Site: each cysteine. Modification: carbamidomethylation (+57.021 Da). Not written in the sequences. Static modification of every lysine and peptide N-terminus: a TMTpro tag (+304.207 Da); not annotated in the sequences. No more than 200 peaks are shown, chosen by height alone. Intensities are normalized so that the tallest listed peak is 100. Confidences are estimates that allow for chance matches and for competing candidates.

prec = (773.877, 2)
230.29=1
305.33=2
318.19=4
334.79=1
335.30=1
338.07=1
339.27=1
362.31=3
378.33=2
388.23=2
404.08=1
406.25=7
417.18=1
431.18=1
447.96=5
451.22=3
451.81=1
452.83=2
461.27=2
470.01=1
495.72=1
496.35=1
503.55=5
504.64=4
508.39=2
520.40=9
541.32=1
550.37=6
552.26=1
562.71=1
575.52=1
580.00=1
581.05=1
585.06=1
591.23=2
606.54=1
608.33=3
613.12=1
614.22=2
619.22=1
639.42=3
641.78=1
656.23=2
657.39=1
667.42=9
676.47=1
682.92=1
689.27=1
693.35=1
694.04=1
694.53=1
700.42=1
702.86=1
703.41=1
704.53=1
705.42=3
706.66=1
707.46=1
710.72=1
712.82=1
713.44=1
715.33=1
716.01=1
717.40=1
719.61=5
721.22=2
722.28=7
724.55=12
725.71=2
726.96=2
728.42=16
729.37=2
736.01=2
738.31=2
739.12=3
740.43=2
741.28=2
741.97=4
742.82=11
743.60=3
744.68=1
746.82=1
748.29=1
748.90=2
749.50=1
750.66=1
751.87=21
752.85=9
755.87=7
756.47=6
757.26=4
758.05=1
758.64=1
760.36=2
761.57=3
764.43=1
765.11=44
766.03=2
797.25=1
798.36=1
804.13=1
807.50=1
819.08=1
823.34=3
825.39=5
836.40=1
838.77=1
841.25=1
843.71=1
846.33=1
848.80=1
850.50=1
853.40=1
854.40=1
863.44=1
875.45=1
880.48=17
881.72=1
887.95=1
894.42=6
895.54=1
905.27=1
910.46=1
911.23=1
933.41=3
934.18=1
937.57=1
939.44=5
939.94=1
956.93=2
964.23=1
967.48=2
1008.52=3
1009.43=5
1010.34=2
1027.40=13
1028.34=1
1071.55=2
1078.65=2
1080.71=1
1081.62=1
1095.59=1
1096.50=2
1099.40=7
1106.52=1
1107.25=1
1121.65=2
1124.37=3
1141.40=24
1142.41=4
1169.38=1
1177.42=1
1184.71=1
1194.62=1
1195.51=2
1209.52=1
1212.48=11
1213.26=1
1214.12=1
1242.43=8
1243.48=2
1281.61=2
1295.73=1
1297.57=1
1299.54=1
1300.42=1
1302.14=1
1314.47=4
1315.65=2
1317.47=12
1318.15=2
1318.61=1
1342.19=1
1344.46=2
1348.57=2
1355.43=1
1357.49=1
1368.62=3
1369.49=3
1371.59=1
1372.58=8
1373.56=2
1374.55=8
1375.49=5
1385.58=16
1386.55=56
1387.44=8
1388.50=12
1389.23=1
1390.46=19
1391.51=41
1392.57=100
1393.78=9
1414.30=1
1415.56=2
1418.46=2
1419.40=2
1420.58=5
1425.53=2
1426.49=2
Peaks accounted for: p-H2O^2 765.11 | y9 1141.40 | y7 880.48 | y8 1027.40 | b4 724.55 | b8 1212.48 | b2 520.40 | b3 667.42 | b9 1372.58 | y5 722.28 | b1 406.25 | b7 1099.40 | y8-H2O 1009.43 | b5 825.39 | b6 939.44 | y9 iso1 1142.41 | y2-NH3 318.19 | y5-NH3 705.42 | a3 639.42 | y6 823.34 | y4 608.33 | y9-NH3 1124.37 | b4 iso1 725.71 | a7 1071.55 | b9 iso1 1373.56 | y8-H2O iso1 1010.34 | y8 iso1 1028.34
Suggested sequence: TNFGTNCICR (0.99)
Modifications: only the fixed ones
Chemical formula: C57[13C]7H104N18[15N]2O20S2
Theoretical neutral mass: 1545.7353 Da
Matched intensity: 26%
Backbone bonds with an ion: 9 of 9
Taxon: Mus musculus
Order not fixed by the main ion series: none

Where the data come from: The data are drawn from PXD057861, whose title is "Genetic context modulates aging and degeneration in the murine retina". Sample: Mus musculus. Half retinas extracted in methanol:acetonitrile:water, protein pellets resolubilized, reduced, alkylated, trypsin digested, C18 cleaned, TMTpro 16-plex labelled with pooled carrier; nanoLC 180 min on Orbitrap Eclipse with FAIMS, SPS MS3 real-time search, positive mode. Conditions of this sample: material: retina; mixed conditions: nine mouse strains at 4, 12 and 18 months, both sexes, plus pooled carrier channel. Cleavage enzyme: trypsin. Which instrument and fragmentation? Orbitrap Eclipse and CID. MS2 resolution: low (0.5 m/z tolerance).